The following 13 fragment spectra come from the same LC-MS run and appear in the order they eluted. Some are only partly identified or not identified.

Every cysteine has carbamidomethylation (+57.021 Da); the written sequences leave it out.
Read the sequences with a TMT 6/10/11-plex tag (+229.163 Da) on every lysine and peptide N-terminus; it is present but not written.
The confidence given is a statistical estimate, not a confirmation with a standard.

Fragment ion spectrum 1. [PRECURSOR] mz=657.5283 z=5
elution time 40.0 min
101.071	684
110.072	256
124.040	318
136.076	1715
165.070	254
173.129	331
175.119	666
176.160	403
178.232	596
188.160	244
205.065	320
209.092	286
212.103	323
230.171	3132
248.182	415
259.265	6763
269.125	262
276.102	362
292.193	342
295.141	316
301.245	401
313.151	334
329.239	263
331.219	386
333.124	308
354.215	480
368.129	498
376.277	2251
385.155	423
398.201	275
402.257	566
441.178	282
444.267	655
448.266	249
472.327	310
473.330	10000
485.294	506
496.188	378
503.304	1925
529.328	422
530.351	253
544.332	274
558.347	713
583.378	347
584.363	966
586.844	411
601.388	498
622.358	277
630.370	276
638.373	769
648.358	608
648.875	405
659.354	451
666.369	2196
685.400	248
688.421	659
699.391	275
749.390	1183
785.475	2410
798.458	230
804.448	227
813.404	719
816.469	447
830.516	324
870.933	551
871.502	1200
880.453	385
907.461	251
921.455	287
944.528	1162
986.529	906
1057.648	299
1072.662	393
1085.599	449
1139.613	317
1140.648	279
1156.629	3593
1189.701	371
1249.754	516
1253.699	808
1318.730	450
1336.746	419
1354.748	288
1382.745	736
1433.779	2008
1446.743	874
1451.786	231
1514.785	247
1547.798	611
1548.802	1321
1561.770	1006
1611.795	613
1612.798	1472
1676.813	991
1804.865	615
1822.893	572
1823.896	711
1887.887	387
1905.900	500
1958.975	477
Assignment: TATYM(diox)MKEDNQTVYGM(ox)QPSQPK 0.45 or TATYMM(diox)KEDNQTVYGM(ox)QPSQPK 0.40
The doubt is over which residue is modified.
Fragment ions (top candidate): immonium Q (101.071); immonium Y (136.076); cleaved tag (230.171); internal-QPS-H2O (295.141); internal-QPS (313.151); b1 (331.219); internal-GM(ox)Q (333.124); internal-YGM(ox) (368.129); y1 (376.277); b2 (402.257); y6-H2O^2 (448.266); y2 (473.330); b3-H2O (485.294); internal-YGM(ox)Q (496.188); b3 (503.304); y3-H2O (583.378); y3-NH3 (584.363); y3 (601.388); a4 (638.373); b4-H2O (648.358); b7^2 (659.354); b4 (666.369); y4 (688.421); y5 (785.475); b8 (1446.743); b9 (1561.770); b12-NH3 (1887.887)

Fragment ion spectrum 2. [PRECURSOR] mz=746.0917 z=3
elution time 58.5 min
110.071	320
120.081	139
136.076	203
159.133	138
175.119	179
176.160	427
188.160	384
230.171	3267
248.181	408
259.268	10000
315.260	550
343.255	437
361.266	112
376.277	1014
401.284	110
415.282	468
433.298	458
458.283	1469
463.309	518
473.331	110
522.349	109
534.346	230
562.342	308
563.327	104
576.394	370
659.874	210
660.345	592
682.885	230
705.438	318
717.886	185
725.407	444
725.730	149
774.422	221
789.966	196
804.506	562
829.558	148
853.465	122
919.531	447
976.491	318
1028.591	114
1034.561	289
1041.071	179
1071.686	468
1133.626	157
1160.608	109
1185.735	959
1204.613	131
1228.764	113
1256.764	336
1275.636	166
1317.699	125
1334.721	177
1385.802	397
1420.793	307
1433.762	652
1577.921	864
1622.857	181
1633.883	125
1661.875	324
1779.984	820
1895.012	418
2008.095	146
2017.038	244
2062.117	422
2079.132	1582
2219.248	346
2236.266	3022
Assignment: IN(deam)SNSKVDDVELSK 0.95
Bond coverage: 11 of 13; Order not shown by the fragments: S3-N4, S5-K6
Fragment ions: cleaved tag (230.171); a1 (315.260); b1 (343.255); y1 (376.277); b2 (458.283); y2 (463.309); y3 (576.394); y4 (705.438); y5 (804.506); y6 (919.531); y7 (1034.561); y8 (1133.626); y10 (1577.921); p (2236.266)

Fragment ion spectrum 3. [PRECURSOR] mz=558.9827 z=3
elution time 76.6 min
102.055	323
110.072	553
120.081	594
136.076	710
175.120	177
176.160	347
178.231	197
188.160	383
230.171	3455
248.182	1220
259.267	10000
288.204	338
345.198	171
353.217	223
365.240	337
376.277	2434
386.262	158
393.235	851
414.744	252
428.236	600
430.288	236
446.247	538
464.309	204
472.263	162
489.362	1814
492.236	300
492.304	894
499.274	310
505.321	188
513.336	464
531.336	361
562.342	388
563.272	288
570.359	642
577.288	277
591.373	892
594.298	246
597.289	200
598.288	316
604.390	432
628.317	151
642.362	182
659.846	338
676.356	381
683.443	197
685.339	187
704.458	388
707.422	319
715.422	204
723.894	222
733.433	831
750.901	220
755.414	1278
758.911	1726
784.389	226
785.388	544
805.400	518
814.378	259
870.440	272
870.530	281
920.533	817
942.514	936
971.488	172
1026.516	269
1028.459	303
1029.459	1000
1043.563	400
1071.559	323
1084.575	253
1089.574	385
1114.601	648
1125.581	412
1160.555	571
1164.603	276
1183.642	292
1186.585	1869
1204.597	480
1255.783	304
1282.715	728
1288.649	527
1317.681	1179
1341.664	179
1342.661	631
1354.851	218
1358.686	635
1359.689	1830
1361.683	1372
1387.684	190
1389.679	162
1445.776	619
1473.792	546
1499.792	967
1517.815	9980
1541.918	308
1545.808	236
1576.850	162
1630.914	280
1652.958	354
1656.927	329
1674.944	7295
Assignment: YVVLTDEDLK with a sodium ion in place of a proton (+21.982 Da); the site is not settled 0.90
Fragment ions: immonium Y (136.076); cleaved tag (230.171); a1 (365.240); y1 (376.277); b1 (393.235); a2 (464.309); y2 (489.362); b2 (492.304); b3 (591.373); y3 (604.390); b4 (704.458); y4 (755.414); y5 (870.440); b6 (920.533); y6 (971.488); a7 (1043.563); b7 (1071.559); y7 (1084.575); y8 (1183.642); b8 (1186.585); y9 (1282.715); p (1674.944)

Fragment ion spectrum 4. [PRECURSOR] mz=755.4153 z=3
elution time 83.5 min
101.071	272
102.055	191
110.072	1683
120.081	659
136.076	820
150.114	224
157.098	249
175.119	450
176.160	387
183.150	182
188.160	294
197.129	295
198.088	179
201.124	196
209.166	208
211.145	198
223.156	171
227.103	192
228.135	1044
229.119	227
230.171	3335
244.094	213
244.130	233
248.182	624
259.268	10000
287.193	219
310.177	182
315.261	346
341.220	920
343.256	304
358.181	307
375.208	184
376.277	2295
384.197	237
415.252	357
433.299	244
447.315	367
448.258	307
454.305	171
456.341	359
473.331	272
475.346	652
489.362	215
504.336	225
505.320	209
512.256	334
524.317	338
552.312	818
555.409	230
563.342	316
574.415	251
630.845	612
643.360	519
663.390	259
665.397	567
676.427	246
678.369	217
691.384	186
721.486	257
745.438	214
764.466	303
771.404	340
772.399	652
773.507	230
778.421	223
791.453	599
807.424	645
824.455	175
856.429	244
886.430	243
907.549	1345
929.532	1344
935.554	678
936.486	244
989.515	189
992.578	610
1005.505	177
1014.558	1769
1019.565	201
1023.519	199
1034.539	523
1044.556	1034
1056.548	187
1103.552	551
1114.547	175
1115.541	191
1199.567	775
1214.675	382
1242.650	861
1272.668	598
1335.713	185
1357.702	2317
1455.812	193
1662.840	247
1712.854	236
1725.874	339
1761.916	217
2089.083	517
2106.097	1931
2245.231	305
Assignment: GQHIVLDVEDGEFVVK with a sodium ion in place of a proton (+21.982 Da); the site is not settled 0.90
Fragment ions: immonium Q (101.071); immonium E (102.055); immonium H (110.072); immonium F (120.081); cleaved tag (230.171); b1 (287.193); y1 (376.277); b2 (415.252); y2 (475.346); a3 (524.317); b3 (552.312); y3 (574.415); b4 (665.397); y4 (721.486); b5 (764.466); y6 (907.549); b7 (992.578); y9 (1272.668); b10 (1357.702)

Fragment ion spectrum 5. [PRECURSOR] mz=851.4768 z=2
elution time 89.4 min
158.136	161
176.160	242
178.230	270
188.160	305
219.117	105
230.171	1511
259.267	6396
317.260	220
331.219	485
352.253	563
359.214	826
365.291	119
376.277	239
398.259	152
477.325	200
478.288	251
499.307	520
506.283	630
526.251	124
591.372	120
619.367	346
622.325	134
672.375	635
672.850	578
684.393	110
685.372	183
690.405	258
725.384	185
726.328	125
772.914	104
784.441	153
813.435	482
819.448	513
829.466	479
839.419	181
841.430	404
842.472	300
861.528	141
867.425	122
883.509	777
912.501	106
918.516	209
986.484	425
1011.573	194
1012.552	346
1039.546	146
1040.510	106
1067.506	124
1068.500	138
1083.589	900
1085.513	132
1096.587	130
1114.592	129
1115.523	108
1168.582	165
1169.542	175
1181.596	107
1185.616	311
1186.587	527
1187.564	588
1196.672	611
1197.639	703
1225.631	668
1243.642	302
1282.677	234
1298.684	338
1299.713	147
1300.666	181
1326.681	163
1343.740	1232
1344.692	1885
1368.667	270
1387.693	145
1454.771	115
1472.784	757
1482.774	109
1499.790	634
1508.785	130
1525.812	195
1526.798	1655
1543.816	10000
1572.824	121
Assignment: EFLAEVVGETK + a sodium ion in place of a proton (+21.982 Da) (site open) 0.90
Fragment ions: cleaved tag (230.171); a1 (331.219); b1 (359.214); y1 (376.277); y2 (477.325); a2 (478.288); b2 (506.283); a3 (591.372); b3 (619.367); y10^2 (672.375); y4 (685.372); b4 (690.405); y5 (784.441); b5 (819.448); p-H2O^2 (842.472); y6 (883.509); b6 (918.516); y7 (1012.552); y8 (1083.589); y9 (1196.672); a9 (1197.639); b9 (1225.631); a10 (1298.684); b10 (1326.681); y10 (1343.740)

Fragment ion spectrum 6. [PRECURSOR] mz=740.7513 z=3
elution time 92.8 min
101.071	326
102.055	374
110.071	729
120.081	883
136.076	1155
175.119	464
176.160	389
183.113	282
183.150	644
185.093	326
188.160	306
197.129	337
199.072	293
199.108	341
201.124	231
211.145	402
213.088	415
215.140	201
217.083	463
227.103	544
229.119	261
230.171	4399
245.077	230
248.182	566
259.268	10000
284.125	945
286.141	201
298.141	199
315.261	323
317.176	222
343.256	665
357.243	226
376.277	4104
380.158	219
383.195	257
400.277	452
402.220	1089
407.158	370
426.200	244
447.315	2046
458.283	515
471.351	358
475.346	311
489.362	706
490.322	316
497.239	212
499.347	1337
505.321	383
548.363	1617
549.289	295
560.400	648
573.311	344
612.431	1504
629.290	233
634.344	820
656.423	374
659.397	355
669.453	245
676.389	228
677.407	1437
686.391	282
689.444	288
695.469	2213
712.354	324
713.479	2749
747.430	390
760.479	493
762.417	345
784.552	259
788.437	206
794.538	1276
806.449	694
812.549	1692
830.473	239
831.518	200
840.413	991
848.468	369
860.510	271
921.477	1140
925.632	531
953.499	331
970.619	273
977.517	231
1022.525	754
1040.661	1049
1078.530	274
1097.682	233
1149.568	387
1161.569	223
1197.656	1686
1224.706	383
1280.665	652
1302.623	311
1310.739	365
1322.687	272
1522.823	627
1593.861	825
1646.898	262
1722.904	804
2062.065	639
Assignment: IGVLTVLN(deam)GTTDEETAK 0.90
Bond coverage: 16 of 16; Order not shown by the fragments: none
Fragment ions: immonium E (102.055); cleaved tag (230.171); internal-LN(deam)G (286.141); a1 (315.261); b1 (343.256); y1 (376.277); b2 (400.277); y2 (447.315); a3 (471.351); b3 (499.347); y3 (548.363); b4 (612.431); y4-H2O (659.397); y4 (677.407); b5-H2O (695.469); b5 (713.479); a6 (784.552); y5-H2O (788.437); b6-H2O (794.538); y5 (806.449); b6 (812.549); y6 (921.477); b7 (925.632); y7 (1022.525); b8 (1040.661); b9 (1097.682)

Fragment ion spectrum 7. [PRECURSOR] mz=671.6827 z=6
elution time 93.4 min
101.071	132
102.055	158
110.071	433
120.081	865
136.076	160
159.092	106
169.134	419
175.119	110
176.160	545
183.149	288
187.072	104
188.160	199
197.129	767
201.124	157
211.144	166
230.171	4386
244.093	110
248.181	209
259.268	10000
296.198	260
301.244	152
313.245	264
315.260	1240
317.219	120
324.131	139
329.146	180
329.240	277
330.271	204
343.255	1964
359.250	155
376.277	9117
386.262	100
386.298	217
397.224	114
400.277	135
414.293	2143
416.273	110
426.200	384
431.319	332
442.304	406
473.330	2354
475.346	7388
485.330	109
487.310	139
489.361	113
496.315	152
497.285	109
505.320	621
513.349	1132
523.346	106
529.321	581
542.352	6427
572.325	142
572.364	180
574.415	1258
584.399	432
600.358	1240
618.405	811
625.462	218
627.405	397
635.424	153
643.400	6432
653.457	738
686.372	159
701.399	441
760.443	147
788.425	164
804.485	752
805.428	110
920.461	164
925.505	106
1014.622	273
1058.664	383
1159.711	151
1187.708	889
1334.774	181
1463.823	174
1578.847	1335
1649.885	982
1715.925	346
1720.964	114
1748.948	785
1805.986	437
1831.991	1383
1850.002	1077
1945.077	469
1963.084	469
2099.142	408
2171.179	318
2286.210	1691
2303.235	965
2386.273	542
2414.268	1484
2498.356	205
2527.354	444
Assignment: VSLGDKEFEDAVTIHADQIFEAM(ox)QN(deam)GETPK via the M+1 peak 0.45 or VSLGDKEFEDAVTIHADQIFEAM(ox)QNGETPK via the M+2 peak 0.40
Either deamidation, or the instrument picked a heavier isotope.
Fragment ions (top candidate): immonium Q (101.071); immonium E (102.055); immonium H (110.071); immonium F (120.081); cleaved tag (230.171); a1 (301.244); internal-HAD (324.131); b1 (329.240); y1-NH3 (359.250); y1 (376.277); b2 (416.273); y2 (473.330); internal-LGDK (643.400); b5 (701.399); y5 (760.443); b18^3 (805.428); b13^2 (925.505); b6 (1058.664); a7 (1159.711); b7 (1187.708); b8 (1334.774); b9 (1463.823); b10 (1578.847); b11 (1649.885); a12 (1720.964); b12 (1748.948); b13-H2O (1831.991); b13 (1850.002); b14-H2O (1945.077); b14 (1963.084); b16 (2171.179); b17 (2286.210); a18 (2386.273); b18 (2414.268); b19 (2527.354)

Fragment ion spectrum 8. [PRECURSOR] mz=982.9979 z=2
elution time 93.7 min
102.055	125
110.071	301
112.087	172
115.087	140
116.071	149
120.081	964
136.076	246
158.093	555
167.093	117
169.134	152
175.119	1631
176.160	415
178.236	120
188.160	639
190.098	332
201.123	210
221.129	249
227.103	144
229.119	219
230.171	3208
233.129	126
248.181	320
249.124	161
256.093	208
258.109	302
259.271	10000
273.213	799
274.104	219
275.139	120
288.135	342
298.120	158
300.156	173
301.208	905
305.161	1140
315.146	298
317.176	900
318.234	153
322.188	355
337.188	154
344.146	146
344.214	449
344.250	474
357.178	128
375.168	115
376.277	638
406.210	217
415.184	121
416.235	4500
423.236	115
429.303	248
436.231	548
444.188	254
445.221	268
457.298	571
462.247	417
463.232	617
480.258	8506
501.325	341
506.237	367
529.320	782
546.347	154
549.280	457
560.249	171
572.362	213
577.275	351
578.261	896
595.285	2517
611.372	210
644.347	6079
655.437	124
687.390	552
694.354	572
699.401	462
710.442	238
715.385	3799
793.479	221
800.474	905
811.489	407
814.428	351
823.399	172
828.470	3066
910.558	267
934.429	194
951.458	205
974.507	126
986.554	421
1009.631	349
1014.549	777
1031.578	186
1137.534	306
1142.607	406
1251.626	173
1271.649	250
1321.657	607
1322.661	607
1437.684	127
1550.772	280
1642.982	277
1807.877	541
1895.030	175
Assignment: ADIDALWQEVN(deam)GTFR 0.99
Bond coverage: 14 of 14; Order not shown by the fragments: none
Fragment ions: immonium E (102.055); immonium R-NH3 (112.087); immonium F (120.081); y1-NH3 (158.093); y1 (175.119); internal-DI-CO (201.123); internal-TF-CO (221.129); internal-DI (229.119); cleaved tag (230.171); internal-TF (249.124); internal-N(deam)GT-H2O (256.093); internal-QE (258.109); a1 (273.213); internal-N(deam)GT (274.104); internal-IDA (300.156); b1 (301.208); y2-NH3 (305.161); internal-WQ (315.146); y2 (322.188); internal-DID (344.146); internal-QEV (357.178); y3-NH3 (406.210); internal-DIDA (415.184); b2 (416.235); y3 (423.236); internal-WQE (444.188); y4-H2O (462.247); y4-NH3 (463.232); y4 (480.258); a3 (501.325); b3 (529.320); y5-H2O (577.275); y5-NH3 (578.261); y5 (595.285); b4 (644.347); a5 (687.390); y6 (694.354); b5 (715.385); a6 (800.474); y7 (823.399); b6 (828.470); y8-NH3 (934.429); y8 (951.458); a7 (986.554); b7 (1014.549); y9 (1137.534); b8 (1142.607); b9 (1271.649); y11 (1321.657); y11 M+1 (1322.661)

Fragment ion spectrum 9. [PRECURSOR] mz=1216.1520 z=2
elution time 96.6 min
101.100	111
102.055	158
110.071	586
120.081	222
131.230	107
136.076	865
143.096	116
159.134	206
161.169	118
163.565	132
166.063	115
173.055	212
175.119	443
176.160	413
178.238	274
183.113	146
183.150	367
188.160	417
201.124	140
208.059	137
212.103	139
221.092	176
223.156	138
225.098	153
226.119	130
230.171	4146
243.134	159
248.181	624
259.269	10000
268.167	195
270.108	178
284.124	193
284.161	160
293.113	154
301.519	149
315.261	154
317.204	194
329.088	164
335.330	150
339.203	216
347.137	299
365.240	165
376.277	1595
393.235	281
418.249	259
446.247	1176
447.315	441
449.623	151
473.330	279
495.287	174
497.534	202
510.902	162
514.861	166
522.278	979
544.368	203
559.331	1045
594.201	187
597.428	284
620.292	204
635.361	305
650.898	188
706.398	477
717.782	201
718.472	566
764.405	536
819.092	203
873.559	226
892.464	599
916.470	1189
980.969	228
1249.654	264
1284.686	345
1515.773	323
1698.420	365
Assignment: YELEQYEADDIIGTLAK via the M+2 peak 0.99
Bond coverage: 8 of 16; Order not shown by the fragments: Y6-I12, G13-L15
Fragment ions: immonium E (102.055); immonium Y (136.076); cleaved tag (230.171); a1 (365.240); y1 (376.277); b1 (393.235); y2 (447.315); b2 (522.278); b3 (635.361); y5 (718.472); b4 (764.405); b5 (892.464)

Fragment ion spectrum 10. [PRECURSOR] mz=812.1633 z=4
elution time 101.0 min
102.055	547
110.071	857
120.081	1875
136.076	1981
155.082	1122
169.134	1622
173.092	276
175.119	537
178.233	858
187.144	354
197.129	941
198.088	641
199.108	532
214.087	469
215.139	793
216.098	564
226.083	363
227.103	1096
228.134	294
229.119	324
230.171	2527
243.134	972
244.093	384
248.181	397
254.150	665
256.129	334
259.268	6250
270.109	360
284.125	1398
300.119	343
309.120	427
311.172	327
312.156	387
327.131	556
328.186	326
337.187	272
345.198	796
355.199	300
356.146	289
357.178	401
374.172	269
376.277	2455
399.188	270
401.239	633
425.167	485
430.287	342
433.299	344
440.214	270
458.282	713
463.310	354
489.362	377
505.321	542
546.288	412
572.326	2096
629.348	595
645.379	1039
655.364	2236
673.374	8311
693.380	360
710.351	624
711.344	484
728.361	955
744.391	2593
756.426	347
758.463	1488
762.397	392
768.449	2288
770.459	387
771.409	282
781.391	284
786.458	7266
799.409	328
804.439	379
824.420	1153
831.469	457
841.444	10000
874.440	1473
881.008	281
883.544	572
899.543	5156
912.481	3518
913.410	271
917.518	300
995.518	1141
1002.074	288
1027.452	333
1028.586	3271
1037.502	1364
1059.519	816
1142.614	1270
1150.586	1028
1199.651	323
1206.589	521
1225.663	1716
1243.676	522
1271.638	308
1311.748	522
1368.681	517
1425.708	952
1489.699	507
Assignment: DINTILENTISDPVGPEFM(ox)APPTREEI via the M+2 peak 0.99
Bond coverage: 15 of 26; Order not shown by the fragments: N8-T9, I10-V14, G15-E17, P22-T23, R24-I27
Fragment ions: immonium E (102.055); immonium F (120.081); internal-GP (155.082); internal-PV-CO (169.134); internal-TI-CO (187.144); internal-PV (197.129); internal-NT-H2O (198.088); internal-PT (199.108); internal-TI (215.139); internal-NT (216.098); internal-EN-H2O (226.083); internal-PE (227.103); internal-IN (228.134); cleaved tag (230.171); y2-H2O (243.134); internal-EN (244.093); internal-PVG (254.150); internal-GPE (284.125); internal-SDP (300.119); internal-DPV (312.156); b1 (345.198); internal-LEN (357.178); internal-PEF (374.172); internal-SDPV (399.188); a2 (430.287); b2 (458.282); y4 (546.288); b3 (572.326); a4 (645.379); b4-H2O (655.364); b4 (673.374); internal-PPTREE (710.351); y6 (744.391); a5 (758.463); b5-H2O (768.449); b5 (786.458); y7-NH3 (824.420); y7 (841.444); b6 (899.543); y8 (912.481); y9-CH4SO (995.518); b7 (1028.586); y9 (1059.519); y10 (1206.589); b9-H2O (1225.663); b9 (1243.676); y11-CH4SO (1271.638); y12-CH4SO (1368.681); y13-CH4SO (1425.708); y13 (1489.699)

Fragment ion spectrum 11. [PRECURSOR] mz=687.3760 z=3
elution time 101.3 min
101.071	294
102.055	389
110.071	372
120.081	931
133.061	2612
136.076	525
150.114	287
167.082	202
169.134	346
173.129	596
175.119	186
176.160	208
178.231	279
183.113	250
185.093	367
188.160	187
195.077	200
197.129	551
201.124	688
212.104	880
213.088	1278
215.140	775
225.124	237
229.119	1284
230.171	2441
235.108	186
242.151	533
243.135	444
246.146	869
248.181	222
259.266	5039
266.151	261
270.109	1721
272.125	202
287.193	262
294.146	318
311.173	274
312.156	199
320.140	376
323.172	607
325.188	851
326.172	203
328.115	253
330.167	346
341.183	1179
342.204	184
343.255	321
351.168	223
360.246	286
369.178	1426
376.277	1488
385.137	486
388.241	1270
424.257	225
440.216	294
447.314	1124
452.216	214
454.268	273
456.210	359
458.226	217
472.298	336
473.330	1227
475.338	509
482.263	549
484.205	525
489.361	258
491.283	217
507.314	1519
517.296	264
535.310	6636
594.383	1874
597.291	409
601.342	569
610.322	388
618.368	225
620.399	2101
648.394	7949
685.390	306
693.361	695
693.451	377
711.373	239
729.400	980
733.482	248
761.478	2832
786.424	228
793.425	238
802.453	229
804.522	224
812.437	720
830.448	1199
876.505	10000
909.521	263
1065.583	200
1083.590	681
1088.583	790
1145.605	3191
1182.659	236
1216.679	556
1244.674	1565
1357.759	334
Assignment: GTFIIDPDGVIQTVEIN 0.99
Bond coverage: 12 of 16; Order not shown by the fragments: P7-D8, Q12-E15
Fragment ions: immonium Q (101.071); immonium E (102.055); immonium F (120.081); y1 (133.061); internal-TV-CO (173.129); internal-TV-H2O (183.113); internal-DP-CO (185.093); internal-TV (201.124); internal-DP (213.088); internal-EI-CO (215.140); internal-EI-H2O (225.124); y2-NH3 (229.119); cleaved tag (230.171); internal-IQ (242.151); internal-EI (243.135); y2 (246.146); internal-PDG (270.109); internal-DGV (272.125); b1 (287.193); internal-TVE-H2O (312.156); internal-IDP (326.172); internal-DPD (328.115); internal-TVE (330.167); internal-IID (342.204); a2 (360.246); internal-PDGV (369.178); internal-DPDG (385.137); b2 (388.241); internal-QTVE (458.226); internal-PDGVI (482.263); a3 (507.314); b3-H2O (517.296); b3 (535.310); internal-PDGVIQ (610.322); a4 (620.399); b4 (648.394); a5 (733.482); b5 (761.478); b6 (876.505); b8 (1088.583); b9 (1145.605); a10 (1216.679); b10 (1244.674); b11 (1357.759)

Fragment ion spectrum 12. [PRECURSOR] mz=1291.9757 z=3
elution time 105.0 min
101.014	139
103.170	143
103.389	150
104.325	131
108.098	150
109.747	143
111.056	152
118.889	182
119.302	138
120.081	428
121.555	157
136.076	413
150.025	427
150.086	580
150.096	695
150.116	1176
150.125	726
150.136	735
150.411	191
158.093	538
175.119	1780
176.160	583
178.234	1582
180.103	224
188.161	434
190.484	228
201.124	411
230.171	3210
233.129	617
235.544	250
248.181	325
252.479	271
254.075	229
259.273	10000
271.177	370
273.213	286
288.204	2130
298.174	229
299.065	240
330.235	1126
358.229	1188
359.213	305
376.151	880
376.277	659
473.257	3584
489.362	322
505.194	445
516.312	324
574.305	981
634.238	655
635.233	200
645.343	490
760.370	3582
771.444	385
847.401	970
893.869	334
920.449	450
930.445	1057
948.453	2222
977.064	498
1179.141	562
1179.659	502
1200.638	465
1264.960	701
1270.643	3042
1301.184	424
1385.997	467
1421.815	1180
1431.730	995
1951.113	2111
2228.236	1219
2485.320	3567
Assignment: QDTADSTPYDEEFEIPYRPNLNVISALM(ox)EIR via the M+2 peak 0.85
Bond coverage: 9 of 30; Order not shown by the fragments: P8-E29
Fragment ions: immonium F (120.081); immonium Y (136.076); y1-NH3 (158.093); y1 (175.119); cleaved tag (230.171); y2-NH3 (271.177); y2 (288.204); a1 (330.235); b1 (358.229); internal-PYD (376.151); b2 (473.257); internal-PYDE (505.194); b3 (574.305); internal-PYDEE (634.238); b4 (645.343); b5 (760.370); y7-CH4SO (771.444); b6 (847.401); a7 (920.449); b7-H2O (930.445); b7 (948.453); y13-CH4SO (1421.815); y17-CH4SO (1951.113); y21-CH4SO (2485.320)

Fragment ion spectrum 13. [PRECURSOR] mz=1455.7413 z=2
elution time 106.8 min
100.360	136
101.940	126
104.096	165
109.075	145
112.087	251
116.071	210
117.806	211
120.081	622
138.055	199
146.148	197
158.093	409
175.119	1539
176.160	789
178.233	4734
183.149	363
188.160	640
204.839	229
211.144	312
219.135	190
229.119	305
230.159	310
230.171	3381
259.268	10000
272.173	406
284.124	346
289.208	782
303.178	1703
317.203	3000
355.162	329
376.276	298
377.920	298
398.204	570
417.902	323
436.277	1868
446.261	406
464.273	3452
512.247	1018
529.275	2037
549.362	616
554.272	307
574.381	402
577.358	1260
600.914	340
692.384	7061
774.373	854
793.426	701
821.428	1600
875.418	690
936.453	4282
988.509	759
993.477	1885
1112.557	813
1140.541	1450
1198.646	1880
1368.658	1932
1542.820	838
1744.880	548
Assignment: SFLDEN(deam)GFLDIETPILTGSTPEGAR via the M+1 peak 0.90
Bond coverage: 16 of 24; Order not shown by the fragments: L9-D10, I11-T13, P14-I15, G18-T20, P21-E22, G23-A24
Fragment ions: immonium R-NH3 (112.087); immonium F (120.081); y1-NH3 (158.093); y1 (175.119); internal-PI-CO (183.149); internal-PI (211.144); internal-LD (229.119); cleaved tag (230.171); internal-PEG (284.124); a1 (289.208); y3 (303.178); b1 (317.203); internal-PEGA (355.162); a2 (436.277); b2-H2O (446.261); b2 (464.273); y5-NH3 (512.247); y5 (529.275); a3 (549.362); b3 (577.358); b4 (692.384); y8 (774.373); b5 (821.428); y9 (875.418); b6 (936.453); y10 (988.509); b7 (993.477); a8 (1112.557); b8 (1140.541); y12 (1198.646); b10 (1368.658)

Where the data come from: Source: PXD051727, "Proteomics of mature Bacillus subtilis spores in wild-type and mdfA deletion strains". The sample was taken from Bacillus subtilis PY79. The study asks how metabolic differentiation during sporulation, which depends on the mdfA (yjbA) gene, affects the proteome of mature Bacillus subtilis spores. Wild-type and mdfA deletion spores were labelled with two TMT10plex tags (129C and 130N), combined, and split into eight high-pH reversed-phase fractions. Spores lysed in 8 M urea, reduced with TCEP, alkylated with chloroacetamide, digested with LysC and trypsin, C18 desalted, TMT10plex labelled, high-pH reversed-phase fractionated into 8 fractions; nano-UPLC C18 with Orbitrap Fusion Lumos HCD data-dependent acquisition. The sample: strain: PY79; material: mature spores; extract: high pH reversed-phase peptide fraction; fraction: 3. The digestion used trypsin.